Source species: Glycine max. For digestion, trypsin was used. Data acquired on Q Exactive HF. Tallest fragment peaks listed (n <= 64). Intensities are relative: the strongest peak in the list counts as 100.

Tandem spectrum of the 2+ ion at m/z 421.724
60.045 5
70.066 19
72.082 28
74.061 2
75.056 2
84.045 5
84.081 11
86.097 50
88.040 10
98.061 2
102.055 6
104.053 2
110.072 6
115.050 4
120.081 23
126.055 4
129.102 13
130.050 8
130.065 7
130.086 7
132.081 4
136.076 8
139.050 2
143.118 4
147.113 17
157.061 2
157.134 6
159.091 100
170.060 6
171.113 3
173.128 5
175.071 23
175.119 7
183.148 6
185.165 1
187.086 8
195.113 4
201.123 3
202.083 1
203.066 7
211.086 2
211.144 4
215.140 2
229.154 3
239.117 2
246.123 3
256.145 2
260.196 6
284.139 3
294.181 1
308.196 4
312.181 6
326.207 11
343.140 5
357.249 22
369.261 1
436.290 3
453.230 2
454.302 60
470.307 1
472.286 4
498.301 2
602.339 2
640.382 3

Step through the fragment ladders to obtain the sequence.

Precursor (2+) at m/z 421.724: neutral mass 841.433 Da.

y series, read from the C-terminus, starting from water plus a proton (19.018):
y1 147.113: +128.095 = K
y2 260.196: +113.083 = L/I
y3 357.249: +97.053 = P
y4 454.302: +97.053 = P
y5 640.382: +186.080 = W
Delta (MH+ - last y): 202.06 = possibly A + M, or D + S

So far the sequence reads [202.06]WPPLK, with masses in place of the unread parts. I and L are not distinguished.

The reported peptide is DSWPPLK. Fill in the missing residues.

DS accounts for the 202.06 gap (calc. 202.059).
The peptide's calculated mass is 841.433 Da.

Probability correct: 0.98
Matched peaks: 147.113 = y1 | 260.196 = y2 | 357.249 = y3 | 454.302 = y4 | 640.382 = y5 | 203.066 = b2 | 129.102 = y1-H2O | 130.086 = y1-NH3 | 436.290 = y4-H2O | 312.181 = y5-NH3++ | 88.040 = a1 | 175.071 = a2 | 183.148 = internal PL-CO | 195.113 = internal PP | 211.144 = internal PL | 256.145 = internal WP-CO | 284.139 = internal WP | 308.196 = internal PPL | 60.045 = imm(S) | 70.066 = imm(P) | 84.081 = imm(K-NH3) | 86.097 = imm(L/I) | 159.091 = imm(W)